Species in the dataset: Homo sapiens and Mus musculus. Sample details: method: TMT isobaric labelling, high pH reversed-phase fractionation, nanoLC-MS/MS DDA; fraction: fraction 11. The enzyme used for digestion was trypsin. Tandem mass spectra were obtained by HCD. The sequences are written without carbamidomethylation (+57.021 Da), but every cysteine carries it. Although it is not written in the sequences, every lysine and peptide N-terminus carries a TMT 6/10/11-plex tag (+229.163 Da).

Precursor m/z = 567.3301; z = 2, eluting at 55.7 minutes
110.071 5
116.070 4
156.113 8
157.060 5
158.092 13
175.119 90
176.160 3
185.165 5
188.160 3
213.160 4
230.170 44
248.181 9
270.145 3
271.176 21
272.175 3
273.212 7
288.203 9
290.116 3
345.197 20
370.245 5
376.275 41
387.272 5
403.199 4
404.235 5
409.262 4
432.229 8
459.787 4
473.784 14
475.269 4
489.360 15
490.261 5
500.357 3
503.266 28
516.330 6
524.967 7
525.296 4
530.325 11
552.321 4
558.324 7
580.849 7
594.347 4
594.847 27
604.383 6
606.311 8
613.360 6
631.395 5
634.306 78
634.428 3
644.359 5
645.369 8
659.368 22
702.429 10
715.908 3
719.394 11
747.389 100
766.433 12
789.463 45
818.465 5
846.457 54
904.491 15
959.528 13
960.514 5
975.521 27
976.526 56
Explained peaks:
- 158.092: y1-NH3
- 175.119: y1
- 185.165: internal LV-CO
- 213.160: internal LV
- 230.170: cleaved tag
- 271.176: y2-NH3
- 288.203: y2
- 290.116: internal SAM
- 345.197: b1
- 370.245: y3-NH3
- 387.272: y3
- 403.199: internal SAML
- 404.235: a2
- 432.229: b2
- 475.269: a3
- 500.357: y4
- 503.266: b3
- 558.324: precursor-H2O 2+
- 606.311: a4
- 631.395: y5
- 634.306: b4
- 702.429: y6
- 719.394: a5
- 747.389: b5
- 789.463: y7
- 818.465: a6
- 846.457: b6
Assignment: DSAMLVLR
Confidence in the match: 99%
Modifications: only the fixed ones
Precursor mass error: -1.8 ppm
Intensity explained: 61%
Bonds covered: 7 of 7
Observed mass: 1132.646 Da
Residues whose order the peaks leave open: none